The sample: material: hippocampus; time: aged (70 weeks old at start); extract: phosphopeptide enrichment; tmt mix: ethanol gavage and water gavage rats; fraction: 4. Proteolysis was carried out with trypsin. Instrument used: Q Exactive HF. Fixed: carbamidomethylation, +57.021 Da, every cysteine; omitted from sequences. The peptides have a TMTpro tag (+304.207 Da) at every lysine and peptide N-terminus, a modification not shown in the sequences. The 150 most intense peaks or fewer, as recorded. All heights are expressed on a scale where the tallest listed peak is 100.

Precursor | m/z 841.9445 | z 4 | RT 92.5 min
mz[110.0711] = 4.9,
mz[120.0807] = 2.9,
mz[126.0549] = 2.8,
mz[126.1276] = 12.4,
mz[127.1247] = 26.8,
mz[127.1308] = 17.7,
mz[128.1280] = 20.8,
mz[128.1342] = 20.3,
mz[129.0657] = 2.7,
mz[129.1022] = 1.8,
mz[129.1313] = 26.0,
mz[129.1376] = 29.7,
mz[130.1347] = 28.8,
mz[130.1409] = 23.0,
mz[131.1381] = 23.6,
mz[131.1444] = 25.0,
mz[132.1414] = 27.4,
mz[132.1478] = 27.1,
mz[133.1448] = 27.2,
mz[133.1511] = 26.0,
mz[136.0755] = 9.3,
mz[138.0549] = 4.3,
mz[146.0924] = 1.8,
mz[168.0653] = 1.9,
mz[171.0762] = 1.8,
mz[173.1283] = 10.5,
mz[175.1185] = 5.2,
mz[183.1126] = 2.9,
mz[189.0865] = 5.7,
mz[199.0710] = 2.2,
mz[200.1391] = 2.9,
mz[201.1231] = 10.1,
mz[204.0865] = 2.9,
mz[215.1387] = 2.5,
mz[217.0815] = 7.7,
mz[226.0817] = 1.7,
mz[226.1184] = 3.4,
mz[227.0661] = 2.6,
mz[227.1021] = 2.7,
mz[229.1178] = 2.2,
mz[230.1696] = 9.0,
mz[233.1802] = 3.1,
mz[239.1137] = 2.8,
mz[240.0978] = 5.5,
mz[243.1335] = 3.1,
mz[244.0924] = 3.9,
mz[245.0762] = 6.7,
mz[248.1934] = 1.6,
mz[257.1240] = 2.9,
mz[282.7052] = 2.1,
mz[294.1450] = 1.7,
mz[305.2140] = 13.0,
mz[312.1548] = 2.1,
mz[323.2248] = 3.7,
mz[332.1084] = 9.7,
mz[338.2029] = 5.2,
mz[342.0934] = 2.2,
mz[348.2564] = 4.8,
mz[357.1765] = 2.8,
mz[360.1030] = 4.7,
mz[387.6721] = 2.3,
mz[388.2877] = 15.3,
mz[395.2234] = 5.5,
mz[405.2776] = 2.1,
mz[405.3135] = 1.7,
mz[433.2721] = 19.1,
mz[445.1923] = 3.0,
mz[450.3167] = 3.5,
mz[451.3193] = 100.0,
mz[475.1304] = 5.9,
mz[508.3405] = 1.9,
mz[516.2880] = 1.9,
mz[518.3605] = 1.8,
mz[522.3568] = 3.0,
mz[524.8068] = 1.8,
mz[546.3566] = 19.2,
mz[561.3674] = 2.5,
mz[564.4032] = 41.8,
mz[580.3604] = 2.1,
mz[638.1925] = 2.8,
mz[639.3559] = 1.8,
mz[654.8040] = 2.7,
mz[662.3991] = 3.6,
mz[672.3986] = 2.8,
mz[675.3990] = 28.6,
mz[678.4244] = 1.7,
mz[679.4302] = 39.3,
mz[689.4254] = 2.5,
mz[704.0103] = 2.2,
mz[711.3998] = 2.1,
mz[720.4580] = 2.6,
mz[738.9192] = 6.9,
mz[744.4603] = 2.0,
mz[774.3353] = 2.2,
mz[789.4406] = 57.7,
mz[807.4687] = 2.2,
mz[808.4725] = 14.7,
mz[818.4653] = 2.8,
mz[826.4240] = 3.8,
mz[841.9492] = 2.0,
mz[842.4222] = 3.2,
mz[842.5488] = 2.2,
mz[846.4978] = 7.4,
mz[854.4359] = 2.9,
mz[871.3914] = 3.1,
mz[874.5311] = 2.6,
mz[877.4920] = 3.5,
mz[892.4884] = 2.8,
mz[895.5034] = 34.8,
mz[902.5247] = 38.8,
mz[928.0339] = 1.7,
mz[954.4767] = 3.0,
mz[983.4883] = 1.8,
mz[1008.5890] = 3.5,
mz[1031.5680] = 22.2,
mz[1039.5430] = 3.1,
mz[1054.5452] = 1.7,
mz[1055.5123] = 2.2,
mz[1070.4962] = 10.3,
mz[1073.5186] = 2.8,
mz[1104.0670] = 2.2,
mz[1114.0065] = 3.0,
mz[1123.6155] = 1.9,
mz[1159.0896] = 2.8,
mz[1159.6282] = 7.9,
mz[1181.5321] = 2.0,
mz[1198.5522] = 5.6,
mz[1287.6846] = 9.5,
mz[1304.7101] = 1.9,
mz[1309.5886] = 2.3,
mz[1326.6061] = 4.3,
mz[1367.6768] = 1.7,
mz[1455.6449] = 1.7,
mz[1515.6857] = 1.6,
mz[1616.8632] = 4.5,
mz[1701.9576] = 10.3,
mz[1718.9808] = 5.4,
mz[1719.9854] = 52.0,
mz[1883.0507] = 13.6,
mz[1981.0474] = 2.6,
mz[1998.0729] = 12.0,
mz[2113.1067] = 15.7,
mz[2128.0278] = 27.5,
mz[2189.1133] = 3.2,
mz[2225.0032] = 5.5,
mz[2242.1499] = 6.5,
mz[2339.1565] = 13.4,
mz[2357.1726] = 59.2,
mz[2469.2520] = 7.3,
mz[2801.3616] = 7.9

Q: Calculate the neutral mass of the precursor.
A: 3363.749 Da, the result of (m/z minus 1.00728) times 4.

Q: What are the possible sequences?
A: QLENLEQQKYDDEDISEDIK (prob. 99%)

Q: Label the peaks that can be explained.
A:
126.1276 → reporter
127.1247 → reporter
127.1308 → reporter
128.1280 → reporter
128.1342 → reporter
129.1313 → reporter
129.1376 → reporter
130.1347 → reporter
130.1409 → reporter
131.1381 → reporter
131.1444 → reporter
132.1414 → reporter
132.1478 → reporter
133.1448 → reporter
133.1511 → reporter
136.0755 → imm Y
173.1283 → internal IS-CO
183.1126 → internal IS-H2O
189.0865 → internal SE-CO
199.0710 → internal SE-H2O
201.1231 → internal IS
215.1387 → internal LE-CO
217.0815 → internal SE
226.0817 → internal EN-H2O
227.0661 → internal DE-H2O
229.1178 → internal DI
243.1335 → internal LE
244.0924 → internal EN
245.0762 → internal DE
257.1240 → internal QQ
282.7052 → y2++
305.2140 → tag ion
332.1084 → internal SED
342.0934 → internal DDE-H2O
357.1765 → internal LEN
360.1030 → internal DDE
405.2776 → a1
433.2721 → b1
445.1923 → internal EDIS
451.3193 → y1
475.1304 → internal DDED
518.3605 → a2
546.3566 → b2
561.3674 → internal QK
564.4032 → y2
662.3991 → y3-NH3
675.3990 → b3
679.4302 → y3
689.4254 → internal QQK
711.3998 → internal KYD
789.4406 → b4
808.4725 → y4
818.4653 → internal EQQK
826.4240 → internal KYDD
841.9492 → parent++++
874.5311 → a5
877.4920 → y5-H2O
895.5034 → y5
902.5247 → b5
1008.5890 → y6
1031.5680 → b6
1039.5430 → y12++
1123.6155 → y7
1159.0896 → y14-NH3++
1159.6282 → b7
1287.6846 → b8
1367.6768 → y9
1719.9854 → b9
1883.0507 → b10
1981.0474 → b11-NH3
1998.0729 → b11
2113.1067 → b12
2189.1133 → y13-NH3
2242.1499 → b13
2339.1565 → b14-H2O
2357.1726 → b14
2801.3616 → b18

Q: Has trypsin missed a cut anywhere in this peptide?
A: 1, namely after K9.

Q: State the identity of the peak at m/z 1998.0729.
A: At m/z 1998.0729 the ion is b11, which denotes the first 11 residues (QLENLEQQKYD), charge 1+.

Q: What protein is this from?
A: V-type proton ATPase subunit H (Atp6v1h, A0A8I5ZWI2), residues 317 to 336.